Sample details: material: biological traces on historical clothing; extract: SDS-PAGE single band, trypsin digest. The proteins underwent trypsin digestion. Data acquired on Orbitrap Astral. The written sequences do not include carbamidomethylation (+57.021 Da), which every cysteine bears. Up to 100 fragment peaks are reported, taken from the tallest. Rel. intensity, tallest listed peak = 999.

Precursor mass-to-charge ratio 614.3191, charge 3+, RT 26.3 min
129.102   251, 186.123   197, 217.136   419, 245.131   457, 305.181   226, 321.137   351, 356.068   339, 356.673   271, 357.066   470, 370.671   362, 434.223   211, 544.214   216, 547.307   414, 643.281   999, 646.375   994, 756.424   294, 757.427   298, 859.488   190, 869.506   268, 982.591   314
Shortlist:
- GYHADVPLENVVIESAK (0.99)
Modifications: none; Chemical formula: C82H129N21O27; Backbone bonds with an ion: 8 of 16; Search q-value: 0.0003
Ion assignments: 643.281 [b6] | 646.375 [y6] | 547.307 [y5] | 370.671 [b7 2+] | 129.102 [y1-H2O] | 305.181 [y3] | 544.214 [b5] | 434.223 [y4] | 859.488 [y8]